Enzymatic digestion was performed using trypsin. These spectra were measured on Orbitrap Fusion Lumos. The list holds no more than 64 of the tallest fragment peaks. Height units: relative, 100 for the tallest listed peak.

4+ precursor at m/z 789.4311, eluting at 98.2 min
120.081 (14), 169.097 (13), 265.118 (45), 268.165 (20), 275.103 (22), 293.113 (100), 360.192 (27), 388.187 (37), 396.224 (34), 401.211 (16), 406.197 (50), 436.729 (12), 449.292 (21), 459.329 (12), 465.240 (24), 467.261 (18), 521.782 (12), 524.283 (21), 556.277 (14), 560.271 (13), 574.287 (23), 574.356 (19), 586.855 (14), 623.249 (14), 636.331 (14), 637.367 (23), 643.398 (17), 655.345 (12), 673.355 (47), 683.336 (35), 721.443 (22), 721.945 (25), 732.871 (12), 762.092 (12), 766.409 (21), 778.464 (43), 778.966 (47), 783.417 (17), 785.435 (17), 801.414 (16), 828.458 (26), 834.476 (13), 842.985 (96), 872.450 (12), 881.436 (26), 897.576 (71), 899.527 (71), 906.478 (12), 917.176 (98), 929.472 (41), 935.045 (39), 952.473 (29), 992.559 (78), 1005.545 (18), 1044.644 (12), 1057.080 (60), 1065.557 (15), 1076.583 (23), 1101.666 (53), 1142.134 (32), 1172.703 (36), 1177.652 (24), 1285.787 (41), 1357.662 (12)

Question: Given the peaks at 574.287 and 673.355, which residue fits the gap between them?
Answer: The gap is 99.068, which matches valine (V), residue mass 99.068.

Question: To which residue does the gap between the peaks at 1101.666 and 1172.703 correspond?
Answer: Measured gap 71.037 versus residue mass 71.037: a match to alanine (A).

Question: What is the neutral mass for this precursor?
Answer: M = (m/z − 1.00728) × 4 = 3153.695 Da.

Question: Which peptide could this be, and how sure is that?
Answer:
  EYIPAVQAGLEDALENGVLAGFPLIDIKAK | 99%

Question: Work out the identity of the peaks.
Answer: {"y4": 459.329, "y5": 574.356, "y8": 897.576, "y8^2+": 449.292, "y9": 1044.644, "y10": 1101.666, "y11": 1172.703, "y11^2+": 586.855, "y12": 1285.787, "y12^2+": 643.398, "y14^2+": 721.443, "y15^2+": 778.464, "y16^2+": 842.985, "y17^2+": 899.527, "y18^2+": 935.045, "y19^2+": 992.559, "y20^2+": 1057.080, "y22^2+": 1142.134, "y23^2+": 1177.652, "y23^3+": 785.435, "y27^3+": 917.176, "b2": 293.113, "b3": 406.197, "b5": 574.287, "b6": 673.355, "b7": 801.414, "b8": 872.450, "b9": 929.472, "b13": 1357.662, "y16-NH3^2+": 834.476, "b2-H2O": 275.103, "b3-H2O": 388.187, "b5-H2O": 556.277, "b6-H2O": 655.345, "a2": 265.118, "int PA": 169.097, "int PAV": 268.165, "int PAVQ": 396.224, "int PAVQA": 467.261, "int PAVQAG": 524.283, "immonium F": 120.081, "y14^2+ 13C": 721.945, "y15^2+ 13C": 778.966}

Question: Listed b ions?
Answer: b2, b3, b5, b6, b7, b8, b9 and b13.